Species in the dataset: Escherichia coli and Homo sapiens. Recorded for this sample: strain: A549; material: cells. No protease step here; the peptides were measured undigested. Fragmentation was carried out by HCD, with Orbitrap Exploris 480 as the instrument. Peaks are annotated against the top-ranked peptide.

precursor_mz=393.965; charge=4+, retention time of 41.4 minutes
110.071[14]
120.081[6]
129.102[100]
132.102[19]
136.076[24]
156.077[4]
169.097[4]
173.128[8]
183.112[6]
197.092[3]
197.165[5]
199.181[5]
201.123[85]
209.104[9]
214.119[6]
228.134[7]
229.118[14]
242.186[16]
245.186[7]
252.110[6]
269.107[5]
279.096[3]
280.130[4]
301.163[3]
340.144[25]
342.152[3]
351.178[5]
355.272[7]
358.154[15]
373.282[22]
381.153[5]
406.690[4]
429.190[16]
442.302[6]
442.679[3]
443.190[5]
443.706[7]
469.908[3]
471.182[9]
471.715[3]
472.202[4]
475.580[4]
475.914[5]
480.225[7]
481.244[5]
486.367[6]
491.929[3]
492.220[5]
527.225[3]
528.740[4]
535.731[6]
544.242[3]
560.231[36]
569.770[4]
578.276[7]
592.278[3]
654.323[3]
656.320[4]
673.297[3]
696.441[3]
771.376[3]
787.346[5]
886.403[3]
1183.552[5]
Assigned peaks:
imm. Y 136.076
y(3) 373.282
y(1) 132.102
imm. H 110.071
b(7) 2+ 443.706
y(2) 245.186
b(4) 480.225
y(3)-H2O 355.272
SLKI internal 442.302
b(9)-NH3 2+ 535.731
b(2) 214.119
y(4) 486.367
NHE internal 381.153
b(3) 351.178
b(10)-NH3 1183.552
b(8)-NH3 2+ 492.220
b(11)-NH3 2+ 656.320
b(9) 2+ 544.242
b(6) 771.376
b(10)-NH3 2+ 592.278
b(7) 886.403
y(12) 3+ 491.929
b(2)-NH3 197.092
What it could be:
1. VNHEKYDNSLKII (confidence 99%)
PTMs: none
Theoretical neutral mass: 1571.8308 Da
Intensity explained: 27%
Cleavages seen: 10 of 12
Protein match: Glyceraldehyde-3-phosphate dehydrogenase (GAPDH, P04406)
Taxon: Homo sapiens
Observed mass: 1571.831 Da